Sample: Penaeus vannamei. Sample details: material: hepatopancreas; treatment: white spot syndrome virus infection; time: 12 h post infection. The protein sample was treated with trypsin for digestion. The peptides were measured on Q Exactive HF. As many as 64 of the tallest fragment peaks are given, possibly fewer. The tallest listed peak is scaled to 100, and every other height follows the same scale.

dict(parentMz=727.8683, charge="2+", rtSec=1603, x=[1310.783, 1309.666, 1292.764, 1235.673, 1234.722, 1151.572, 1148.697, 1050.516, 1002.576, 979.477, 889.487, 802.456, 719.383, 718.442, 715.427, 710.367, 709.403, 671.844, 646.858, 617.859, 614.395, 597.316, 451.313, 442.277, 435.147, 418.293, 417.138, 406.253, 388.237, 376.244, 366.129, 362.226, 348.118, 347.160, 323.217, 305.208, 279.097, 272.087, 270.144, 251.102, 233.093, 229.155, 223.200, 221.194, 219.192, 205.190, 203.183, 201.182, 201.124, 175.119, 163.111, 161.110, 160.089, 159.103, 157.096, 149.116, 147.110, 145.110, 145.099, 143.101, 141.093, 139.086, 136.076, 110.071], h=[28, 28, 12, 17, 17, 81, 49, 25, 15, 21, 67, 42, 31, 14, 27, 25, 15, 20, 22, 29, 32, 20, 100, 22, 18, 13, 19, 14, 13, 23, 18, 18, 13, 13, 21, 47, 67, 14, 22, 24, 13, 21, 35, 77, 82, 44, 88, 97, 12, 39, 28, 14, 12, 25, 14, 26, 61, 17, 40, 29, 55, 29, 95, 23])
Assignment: YDSSLSSTYK[iTRAQ8plex]
How sure: secure, 99%
Modifications: an iTRAQ 8-plex tag on K10
Molecular formula: C57[13C]7H99N14[15N]O23
Monoisotopic mass: 1453.7243 Da
Bond coverage: 7 of 9
Order not shown by the fragments: Y1-D2, T8-Y9
Annotated peaks: imm. Y = 136.076; a2 = 251.102; b2 = 279.097; b3-H2O = 348.118; b3 = 366.129; b4-H2O = 435.147; y1 = 451.313; y3 = 715.427; y4 = 802.456; y5 = 889.487; y6 = 1002.576